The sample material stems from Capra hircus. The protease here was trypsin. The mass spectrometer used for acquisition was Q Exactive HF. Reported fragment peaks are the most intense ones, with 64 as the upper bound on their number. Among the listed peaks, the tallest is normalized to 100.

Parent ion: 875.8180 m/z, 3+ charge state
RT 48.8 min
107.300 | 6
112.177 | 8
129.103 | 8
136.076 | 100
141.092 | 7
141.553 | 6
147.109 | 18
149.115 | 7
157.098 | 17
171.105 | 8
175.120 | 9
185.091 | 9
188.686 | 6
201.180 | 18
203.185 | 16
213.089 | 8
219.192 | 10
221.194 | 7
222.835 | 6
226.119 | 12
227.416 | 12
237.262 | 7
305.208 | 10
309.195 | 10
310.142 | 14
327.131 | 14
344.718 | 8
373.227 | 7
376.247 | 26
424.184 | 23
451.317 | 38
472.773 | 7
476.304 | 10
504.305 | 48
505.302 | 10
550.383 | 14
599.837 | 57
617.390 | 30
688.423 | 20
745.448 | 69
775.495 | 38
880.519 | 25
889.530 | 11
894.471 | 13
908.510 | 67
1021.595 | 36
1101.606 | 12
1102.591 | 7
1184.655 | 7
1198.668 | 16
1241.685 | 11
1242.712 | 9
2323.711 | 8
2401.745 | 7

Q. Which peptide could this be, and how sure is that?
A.
- [iTRAQ8plex]-AQIAGYLYGVSPPDNPQVK[iTRAQ8plex] (very high)

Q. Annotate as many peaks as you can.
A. int. GV-CO 129.103, Y immonium 136.076, int. GV 157.098, int. SP 185.091, int. PQ 226.119, int. PDN 327.131, b1 376.247, int. PPDN 424.184, y1 451.317, b2 504.305, y2 550.383, y8++ 599.837, b3 617.390, b4 688.423, b5 745.448, y4 775.495, a6 880.519, y5 889.530, b6 908.510, b7 1021.595, y7 1101.606, b8 1184.655, y8 1198.668, b9 1241.685

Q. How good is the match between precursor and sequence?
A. Error -3.9 ppm vs. calculated m/z 875.8214.